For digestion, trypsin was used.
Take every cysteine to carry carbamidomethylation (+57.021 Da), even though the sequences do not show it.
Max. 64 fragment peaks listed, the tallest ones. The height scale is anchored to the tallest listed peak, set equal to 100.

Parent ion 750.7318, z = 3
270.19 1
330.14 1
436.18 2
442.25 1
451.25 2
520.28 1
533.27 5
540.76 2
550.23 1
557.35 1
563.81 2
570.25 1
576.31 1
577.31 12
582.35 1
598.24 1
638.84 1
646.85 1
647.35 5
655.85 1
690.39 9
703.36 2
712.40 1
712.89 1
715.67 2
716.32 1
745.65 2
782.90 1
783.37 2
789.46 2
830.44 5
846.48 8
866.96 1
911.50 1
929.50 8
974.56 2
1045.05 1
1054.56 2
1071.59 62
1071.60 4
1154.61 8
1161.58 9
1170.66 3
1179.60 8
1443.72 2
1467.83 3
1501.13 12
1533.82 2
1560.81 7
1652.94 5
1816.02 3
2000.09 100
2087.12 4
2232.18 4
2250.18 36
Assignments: y4 (520.28) | internal PSYGK (533.27) | b10²⁺ (540.76) | y5 (577.31) | b12²⁺ (638.84) | y6 (690.39) | b7 (783.37) | y7 (789.46) | y8 (846.48) | y9 (974.56) | y10-NH3 (1054.56) | y10 (1071.60) | b11-H2O (1161.58) | y11 (1170.66) | b11 (1179.60) | b14-H2O (1443.72) | y14 (1467.83) | b15 (1560.81) | y16 (1652.94) | y17 (1816.02) | y19 (2000.09) | y20 (2087.12) | p (2250.18)
Putative IDs:
1. YSPSYGKPLSVPQGVIGLMTR (prob. 99%)
Mods: none
Calculated monoisotopic mass: 2249.1878 Da
Precursor mass error: -6.3 ppm
Intensity explained: 63%
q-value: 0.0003
Neutral mass: 2249.174 Da
Termini: one end was not made by the enzyme